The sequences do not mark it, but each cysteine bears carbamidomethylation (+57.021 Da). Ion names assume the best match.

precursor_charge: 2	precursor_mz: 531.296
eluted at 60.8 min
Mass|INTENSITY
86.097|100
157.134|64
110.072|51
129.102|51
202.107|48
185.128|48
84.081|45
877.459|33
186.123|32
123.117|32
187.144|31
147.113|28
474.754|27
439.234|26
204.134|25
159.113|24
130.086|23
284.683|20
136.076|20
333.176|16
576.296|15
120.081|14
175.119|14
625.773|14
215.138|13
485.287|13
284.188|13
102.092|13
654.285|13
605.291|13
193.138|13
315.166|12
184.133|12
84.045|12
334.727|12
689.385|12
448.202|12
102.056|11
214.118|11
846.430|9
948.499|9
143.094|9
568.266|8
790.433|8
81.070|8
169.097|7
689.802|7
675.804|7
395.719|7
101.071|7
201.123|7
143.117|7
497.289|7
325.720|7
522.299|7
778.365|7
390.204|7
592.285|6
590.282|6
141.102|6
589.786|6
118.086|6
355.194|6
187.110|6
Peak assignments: y1 at 147.11, y2 at 204.13, y3 at 333.18, y4 at 448.20, y5 at 576.30, y6 at 689.39, y7 at 790.43, y7²⁺ at 395.72, y8 at 877.46, y8²⁺ at 439.23, y9 at 948.50, y9²⁺ at 474.75, b2 at 185.13, y1-H2O at 129.10, y1-NH3 at 130.09, y2-H2O at 186.12, y2-NH3 at 187.11, y3-H2O at 315.17, b4-H2O at 355.19, a2 at 157.13, TL-CO internal at 187.14, TL internal at 215.14, E-H2O immonium at 84.05, K-NH3 immonium at 84.08, L/I immonium at 86.10, E immonium at 102.06
Match: LASTLKDEGK
Confidence: near certain
Modified residues: none
Calculated monoisotopic mass: 1060.5764 Da
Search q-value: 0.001
Species: Mus musculus
Neutral mass: 1060.577 Da
Cleavage: one end was not made by the enzyme
Residues the ladder does not order: none

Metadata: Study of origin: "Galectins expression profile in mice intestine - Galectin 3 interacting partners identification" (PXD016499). Taxon: Mus musculus. Recorded for this sample: strain: C57BL/6; material: jejunum enterocytes. Proteins were subjected to digestion with trypsin. The method of fragmentation was HCD.